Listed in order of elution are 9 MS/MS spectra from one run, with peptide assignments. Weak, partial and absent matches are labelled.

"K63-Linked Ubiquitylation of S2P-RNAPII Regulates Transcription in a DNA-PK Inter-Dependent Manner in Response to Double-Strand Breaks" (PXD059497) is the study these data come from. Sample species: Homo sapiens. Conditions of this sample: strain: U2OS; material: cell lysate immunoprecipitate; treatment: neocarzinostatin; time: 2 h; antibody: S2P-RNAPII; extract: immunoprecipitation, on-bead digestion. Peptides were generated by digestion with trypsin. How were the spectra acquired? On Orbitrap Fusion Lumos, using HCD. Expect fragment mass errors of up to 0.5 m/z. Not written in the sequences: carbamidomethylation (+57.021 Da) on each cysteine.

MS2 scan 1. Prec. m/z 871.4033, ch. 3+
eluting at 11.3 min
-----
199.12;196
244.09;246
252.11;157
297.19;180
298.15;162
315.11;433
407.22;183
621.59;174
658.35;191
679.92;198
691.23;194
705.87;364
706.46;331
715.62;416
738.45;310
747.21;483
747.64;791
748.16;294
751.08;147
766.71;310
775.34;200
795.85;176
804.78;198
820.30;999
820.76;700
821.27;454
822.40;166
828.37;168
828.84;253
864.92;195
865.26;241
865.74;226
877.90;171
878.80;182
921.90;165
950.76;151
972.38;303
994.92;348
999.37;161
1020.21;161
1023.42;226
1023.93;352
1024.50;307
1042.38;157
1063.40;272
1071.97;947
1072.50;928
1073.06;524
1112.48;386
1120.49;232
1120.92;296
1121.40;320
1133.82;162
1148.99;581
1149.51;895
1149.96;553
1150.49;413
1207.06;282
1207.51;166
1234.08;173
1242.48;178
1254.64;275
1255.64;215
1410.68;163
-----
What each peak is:
999.37  y8
1254.64  y11
1410.68  y12
705.87  y12^2+
820.30  y15^2+
877.90  y16^2+
994.92  y18^2+
1023.93  y19^2+
1071.97  y20^2+
1120.92  y21^2+
747.64  y21^3+
1149.51  y22^2+
766.71  y22^3+
804.78  y23^3+
1242.48  y24^2+
828.37  y24^3+
315.11  b3
972.38  b10
738.45  b22^3+
297.19  b3-18
865.26  precursor-18^3+
1255.64  y11 M+1
Likeliest peptide: KADGPPGPHDGGDRPSAEARQDAYF via the M+1 peak
Assignment confidence: strong

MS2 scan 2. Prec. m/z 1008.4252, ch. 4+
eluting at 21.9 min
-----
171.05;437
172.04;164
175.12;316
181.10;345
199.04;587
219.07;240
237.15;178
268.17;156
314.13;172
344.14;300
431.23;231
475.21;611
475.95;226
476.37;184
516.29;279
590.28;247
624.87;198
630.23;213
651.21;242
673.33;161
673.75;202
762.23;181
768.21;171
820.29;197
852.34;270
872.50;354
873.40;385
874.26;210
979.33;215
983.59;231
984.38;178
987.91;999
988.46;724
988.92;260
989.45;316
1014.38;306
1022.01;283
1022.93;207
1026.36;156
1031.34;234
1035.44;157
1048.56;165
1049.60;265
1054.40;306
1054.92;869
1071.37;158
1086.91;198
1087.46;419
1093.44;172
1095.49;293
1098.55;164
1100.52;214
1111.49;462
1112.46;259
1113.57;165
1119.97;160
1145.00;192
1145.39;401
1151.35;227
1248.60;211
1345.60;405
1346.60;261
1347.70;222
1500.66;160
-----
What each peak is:
175.12  y1
475.21  y3
590.28  y4
852.34  y6
1111.49  y8
1248.60  y9
624.87  y9^2+
1345.60  y10
673.33  y10^2+
987.91  y16^2+
1031.34  y17^2+
1145.39  y19^2+
979.33  y25^3+
219.07  b2
1093.44  y8-18
1095.49  b10 or y18^2+
1112.46  y8 M+1
1346.60  y10 M+1
Likeliest peptide: MSPTYSSDPESSDYGHVQSPPSCTSPHQMYVDHYR via the M+1 peak
Assignment confidence: strong

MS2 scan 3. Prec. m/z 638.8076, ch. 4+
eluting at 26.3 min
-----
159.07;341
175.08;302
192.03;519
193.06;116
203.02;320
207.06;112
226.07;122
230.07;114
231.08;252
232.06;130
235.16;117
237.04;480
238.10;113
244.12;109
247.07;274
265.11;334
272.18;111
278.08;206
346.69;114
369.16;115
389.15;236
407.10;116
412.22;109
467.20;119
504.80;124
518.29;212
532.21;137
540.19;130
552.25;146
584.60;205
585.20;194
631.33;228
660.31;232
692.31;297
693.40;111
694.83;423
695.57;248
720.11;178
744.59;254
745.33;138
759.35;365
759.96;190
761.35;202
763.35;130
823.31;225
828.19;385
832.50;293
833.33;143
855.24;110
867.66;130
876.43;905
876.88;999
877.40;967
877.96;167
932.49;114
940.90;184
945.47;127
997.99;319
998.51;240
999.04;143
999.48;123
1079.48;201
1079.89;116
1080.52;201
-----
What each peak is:
175.08  y1
389.15  y3
518.29  y4
631.33  y5
744.59  y6
694.83  y12^2+
759.35  y13^2+
828.19  y14^2+
876.88  y15^2+
940.90  y16^2+
997.99  y17^2+
1079.48  y18^2+
763.35  y19^3+
265.11  b2
247.07  b2-18
745.33  b12-18^2+
237.04  a2
Likeliest peptide: YTEYNEPHESRTNADIIETLR via the M+1 peak
Assignment confidence: very strong

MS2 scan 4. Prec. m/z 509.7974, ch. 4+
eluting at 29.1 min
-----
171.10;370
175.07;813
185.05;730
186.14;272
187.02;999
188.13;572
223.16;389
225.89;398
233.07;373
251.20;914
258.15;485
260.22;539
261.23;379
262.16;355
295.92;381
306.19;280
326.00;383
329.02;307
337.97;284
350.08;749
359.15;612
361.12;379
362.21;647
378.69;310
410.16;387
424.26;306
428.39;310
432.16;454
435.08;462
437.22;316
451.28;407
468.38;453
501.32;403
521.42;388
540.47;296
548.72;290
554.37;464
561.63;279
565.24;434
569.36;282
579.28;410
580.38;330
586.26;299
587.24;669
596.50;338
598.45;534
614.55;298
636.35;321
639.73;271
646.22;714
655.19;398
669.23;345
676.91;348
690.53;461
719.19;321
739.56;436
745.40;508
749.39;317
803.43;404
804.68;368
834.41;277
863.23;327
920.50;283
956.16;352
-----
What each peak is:
175.07  y1
337.97  y2
451.28  y3
803.43  y14^2+
636.35  b13^2+
587.24  y10^2+ or b12^2+
639.73  y18-18^3+ or y18-17^3+
Likeliest peptide: TGSGKTLAFLVPVLEALYR via the M+1 peak
Assignment confidence: weak

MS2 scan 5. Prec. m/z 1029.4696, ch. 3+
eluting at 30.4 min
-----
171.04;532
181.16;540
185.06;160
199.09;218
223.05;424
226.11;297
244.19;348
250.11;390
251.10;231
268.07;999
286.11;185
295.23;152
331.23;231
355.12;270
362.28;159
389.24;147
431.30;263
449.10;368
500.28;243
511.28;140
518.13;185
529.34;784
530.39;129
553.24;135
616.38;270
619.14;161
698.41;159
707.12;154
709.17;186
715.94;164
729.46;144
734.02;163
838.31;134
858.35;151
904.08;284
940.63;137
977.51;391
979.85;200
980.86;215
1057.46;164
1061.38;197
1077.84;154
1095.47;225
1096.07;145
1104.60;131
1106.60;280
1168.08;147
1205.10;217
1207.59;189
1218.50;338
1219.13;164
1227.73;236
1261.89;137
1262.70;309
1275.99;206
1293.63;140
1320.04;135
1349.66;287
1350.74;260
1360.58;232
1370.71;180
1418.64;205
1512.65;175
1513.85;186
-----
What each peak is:
244.19  y2
331.23  y3
529.34  y5
616.38  y6
977.51  y9
1262.70  y12
1349.66  y13
1512.65  y14
1275.99  y23^2+
449.10  b4
226.11  y2-18
511.28  y5-18
1168.08  y21-18^2+
431.30  b4-18
223.05  a2
904.08  b16-18^2+ or y17-98^2+
1418.64  y26^2+ or a13
530.39  y5 M+1
1350.74  y13 M+1
1513.85  y14 M+1
Likeliest peptide: YSPTSPTYSPTS[Phospho]PKYSPTSPTYSPTSPK
Assignment confidence: moderate
Competing matches: YSPTSPTYS[Phospho]PTSPKYSPTSPTYSPTSPK (very weak)
Positional isomers that this scan does not fully resolve.

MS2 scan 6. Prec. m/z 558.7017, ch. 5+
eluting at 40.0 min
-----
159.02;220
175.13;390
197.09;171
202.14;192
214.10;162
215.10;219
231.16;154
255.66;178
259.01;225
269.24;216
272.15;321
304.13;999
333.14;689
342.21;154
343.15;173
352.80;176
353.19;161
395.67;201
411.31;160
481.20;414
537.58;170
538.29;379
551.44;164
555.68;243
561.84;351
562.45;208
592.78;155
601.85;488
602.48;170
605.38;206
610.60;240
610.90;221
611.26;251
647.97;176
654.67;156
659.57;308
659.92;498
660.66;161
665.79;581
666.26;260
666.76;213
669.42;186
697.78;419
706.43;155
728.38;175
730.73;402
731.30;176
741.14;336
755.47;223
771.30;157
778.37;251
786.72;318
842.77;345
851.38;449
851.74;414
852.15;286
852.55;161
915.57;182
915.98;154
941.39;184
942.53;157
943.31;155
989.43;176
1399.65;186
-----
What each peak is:
175.13  y1
659.92  y11^2+
851.74  y15^2+
915.98  y16^2+
610.90  y16^3+
1399.65  b14
786.72  b16^2+
941.39  b10-17
601.85  y5 or b6
Likeliest peptide: QVSSLSSGVIQEALATN[Deamidated]MKLKQDIAR via the M+1 peak
Assignment confidence: very weak
Competing matches: Q[Deamidated]VSSLSSGVIQEALATNMKLKQDIAR via the M+1 peak (very weak); QVSSLSSGVIQ[Deamidated]EALATNMKLKQDIAR via the M+1 peak (very weak)

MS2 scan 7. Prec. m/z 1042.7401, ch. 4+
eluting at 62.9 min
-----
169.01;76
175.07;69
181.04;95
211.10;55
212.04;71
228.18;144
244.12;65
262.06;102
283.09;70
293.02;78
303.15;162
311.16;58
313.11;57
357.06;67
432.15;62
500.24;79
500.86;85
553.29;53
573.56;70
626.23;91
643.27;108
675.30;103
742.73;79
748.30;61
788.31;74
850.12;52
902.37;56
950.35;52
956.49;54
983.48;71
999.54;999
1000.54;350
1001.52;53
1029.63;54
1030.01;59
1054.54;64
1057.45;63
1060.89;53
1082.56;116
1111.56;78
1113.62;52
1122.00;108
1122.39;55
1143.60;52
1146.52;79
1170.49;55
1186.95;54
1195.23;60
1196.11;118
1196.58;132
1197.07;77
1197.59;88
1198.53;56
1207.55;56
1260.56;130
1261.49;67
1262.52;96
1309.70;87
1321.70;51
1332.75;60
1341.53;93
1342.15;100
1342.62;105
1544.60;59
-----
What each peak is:
175.07  y1
303.15  y2
432.15  y3
675.30  y5
788.31  y6
902.37  y7
999.54  y8
500.24  y8^2+
1146.52  y9
1260.56  y10
228.18  b2
357.06  b3
643.27  b6
1054.54  b10
1544.60  b14
1029.63  b18^2+
1122.00  b20^2+
1341.53  b23^2+
211.10  b2-17
626.23  b6-17
956.49  b17-18^2+
1332.75  b23-18^2+
1000.54  y8 M+1
1261.49  y10 M+1
Likeliest peptide: LNESQAPKADNNFN[Deamidated]KEQQNAFYEILNM[Oxidation]PNLNEEQR
Assignment confidence: very weak
Competing matches: LNESQAPKADNN[Deamidated]FNKEQQNAFYEILNM[Oxidation]PNLNEEQR (very weak); LNESQAPKADN[Deamidated]NFNKEQQNAFYEILNM[Oxidation]PNLNEEQR (very weak); LNESQAPKADNNFNKEQQN[Deamidated]AFYEILNM[Oxidation]PNLNEEQR (very weak)
Positional isomers that this scan does not fully resolve.

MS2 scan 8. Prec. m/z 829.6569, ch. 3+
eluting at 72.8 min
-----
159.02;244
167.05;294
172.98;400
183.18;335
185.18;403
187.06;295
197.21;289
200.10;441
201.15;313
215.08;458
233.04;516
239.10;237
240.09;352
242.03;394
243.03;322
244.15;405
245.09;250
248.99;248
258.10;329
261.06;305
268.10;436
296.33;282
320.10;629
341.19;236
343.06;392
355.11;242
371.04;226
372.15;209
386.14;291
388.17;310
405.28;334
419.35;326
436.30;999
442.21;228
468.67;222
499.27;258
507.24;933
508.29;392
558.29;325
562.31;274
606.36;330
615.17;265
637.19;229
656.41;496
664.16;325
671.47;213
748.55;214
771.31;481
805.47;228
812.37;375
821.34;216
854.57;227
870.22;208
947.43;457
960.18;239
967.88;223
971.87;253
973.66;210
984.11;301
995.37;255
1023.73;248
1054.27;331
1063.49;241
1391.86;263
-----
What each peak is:
405.28  y3
371.04  b4
771.31  b8
386.14  b8^2+
558.29  b11^2+
215.08  a3
Likeliest peptide: ANGQNQASPCSSGDDM[Oxidation]EISDDDR via the M+2 peak
Assignment confidence: very weak

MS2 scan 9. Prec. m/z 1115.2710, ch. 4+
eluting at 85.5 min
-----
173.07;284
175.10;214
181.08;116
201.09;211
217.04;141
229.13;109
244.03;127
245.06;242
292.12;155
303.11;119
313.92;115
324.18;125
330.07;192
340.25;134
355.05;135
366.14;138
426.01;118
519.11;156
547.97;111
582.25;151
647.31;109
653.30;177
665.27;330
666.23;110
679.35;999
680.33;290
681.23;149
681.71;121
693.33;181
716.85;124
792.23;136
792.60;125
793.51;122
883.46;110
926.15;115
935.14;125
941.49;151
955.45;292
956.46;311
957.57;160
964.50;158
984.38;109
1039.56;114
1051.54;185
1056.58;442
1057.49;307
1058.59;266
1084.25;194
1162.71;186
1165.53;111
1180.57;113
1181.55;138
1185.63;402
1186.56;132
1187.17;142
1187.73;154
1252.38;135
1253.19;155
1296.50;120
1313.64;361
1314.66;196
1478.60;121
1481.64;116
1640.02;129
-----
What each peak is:
175.10  y1
582.25  y4
679.35  y5
340.25  y5^2+
955.45  y7
1056.58  y8
1185.63  y9
1313.64  y10
935.14  y22^3+
201.09  b2
330.07  b3
653.30  b5
1039.56  y8-17
173.07  a2
1296.50  b12-18 or y20^2+
680.33  y5 M+1
1057.49  y8 M+1
1186.56  y9 M+1
1314.66  y10 M+1
Likeliest peptide: SLEYCSTASIDSENPPDLNKIWSEPFYQETYLPYMIR via the M+1 peak
Assignment confidence: strong